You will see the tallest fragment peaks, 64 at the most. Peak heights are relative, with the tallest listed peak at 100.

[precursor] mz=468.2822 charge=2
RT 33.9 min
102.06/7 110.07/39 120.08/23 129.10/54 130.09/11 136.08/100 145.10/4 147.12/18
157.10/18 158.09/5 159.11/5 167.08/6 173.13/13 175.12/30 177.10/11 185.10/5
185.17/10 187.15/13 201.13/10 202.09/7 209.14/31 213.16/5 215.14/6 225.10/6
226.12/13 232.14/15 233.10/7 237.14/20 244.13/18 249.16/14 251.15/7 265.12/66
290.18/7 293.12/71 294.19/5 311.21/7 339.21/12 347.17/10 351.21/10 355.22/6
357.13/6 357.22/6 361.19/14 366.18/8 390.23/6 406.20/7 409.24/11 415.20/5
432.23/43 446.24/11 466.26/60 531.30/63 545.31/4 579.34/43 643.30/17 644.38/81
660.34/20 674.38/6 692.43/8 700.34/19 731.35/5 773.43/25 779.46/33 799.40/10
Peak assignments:
110.07  immonium H
129.10  a2+
157.10  b2+
158.09  y1-NH3+
175.12  y1+
226.12  b3-H2O+
244.13  b3+
290.18  y5++
339.21  b4-H2O+
357.22  b4+
390.23  y7++
409.24  y3+
466.26  y4+
579.34  y5+
692.43  y6+
779.46  y7+
Best candidate: GVSLIGPHR
Match confidence: confident, 99%
Modifications: none
Calculated monoisotopic mass: 934.5348 Da
Mass error: +16.0 ppm
Explained intensity: 29%
Cleavages seen: 6 of 8
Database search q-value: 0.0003
Protein match: DNA replication and repair protein RecF (recF, A0A1D2LGQ6)
Location: 263-271
Probably co-isolated: YEIVAGER [z=2] - b2+ 293.12, y3+ 361.19, b3+ 406.20, y4+ 432.23, y5+ 531.30, y6+ 644.38, y7+ 773.43

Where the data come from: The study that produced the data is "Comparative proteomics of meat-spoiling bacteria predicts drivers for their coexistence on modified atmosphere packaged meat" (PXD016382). Sample details: material: bacterial cells; medium: meat simulation medium; time: exponential growth phase. Digestion enzyme: trypsin. Acquisition: HCD on Q Exactive HF-X.